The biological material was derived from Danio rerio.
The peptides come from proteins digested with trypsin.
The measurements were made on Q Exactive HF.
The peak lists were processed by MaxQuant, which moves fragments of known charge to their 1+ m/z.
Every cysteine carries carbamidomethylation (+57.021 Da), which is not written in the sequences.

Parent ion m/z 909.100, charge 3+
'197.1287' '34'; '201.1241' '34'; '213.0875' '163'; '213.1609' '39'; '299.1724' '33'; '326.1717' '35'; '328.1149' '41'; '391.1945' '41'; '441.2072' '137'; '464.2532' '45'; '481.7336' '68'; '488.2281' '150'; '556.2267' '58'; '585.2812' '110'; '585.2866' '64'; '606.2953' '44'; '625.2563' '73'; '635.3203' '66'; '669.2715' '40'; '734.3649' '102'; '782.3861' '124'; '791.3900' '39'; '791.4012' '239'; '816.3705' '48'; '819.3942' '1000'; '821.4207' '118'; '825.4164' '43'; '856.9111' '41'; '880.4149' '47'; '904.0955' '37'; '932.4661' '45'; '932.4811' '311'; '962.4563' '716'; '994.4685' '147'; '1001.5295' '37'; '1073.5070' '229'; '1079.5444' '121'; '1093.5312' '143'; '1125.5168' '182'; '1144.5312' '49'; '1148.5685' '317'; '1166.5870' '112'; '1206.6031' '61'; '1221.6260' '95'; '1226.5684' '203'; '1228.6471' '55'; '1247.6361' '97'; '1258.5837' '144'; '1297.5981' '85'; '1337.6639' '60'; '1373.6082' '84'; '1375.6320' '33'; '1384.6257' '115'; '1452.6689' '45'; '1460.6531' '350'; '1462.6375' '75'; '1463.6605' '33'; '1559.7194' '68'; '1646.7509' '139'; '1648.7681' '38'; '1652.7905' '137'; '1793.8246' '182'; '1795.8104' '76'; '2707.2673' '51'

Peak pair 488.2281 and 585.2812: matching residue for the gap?
Measured gap 97.0531 versus residue mass 97.0528: a match to proline (P).

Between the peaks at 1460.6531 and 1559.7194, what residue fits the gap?
Peak-to-peak difference 99.0663; matches valine (V), residue mass 99.0684.

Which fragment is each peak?
b7 (819.3942), y12 (1460.6531), b10-H2O (1148.5685), b8 (932.4811), a7 (791.4012), y8 (1073.5070), y15 (1793.8246), b4 (488.2281), y10 (1258.5837), y14 (1646.7509), b15 (1652.7905), y6 (782.3861), b9 (1079.5444), b10 (1166.5870), b5 (585.2812), b13²⁺ (734.3649), b11-H2O (1247.6361), y11 (1373.6082), y13 (1559.7194), y5 (635.3203), y9 (1144.5312), y3 (391.1945), b14²⁺ (791.3900)

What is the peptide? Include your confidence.
RMEAPPHIFSVSDNAYQFMLTDR
Confidence: 0.99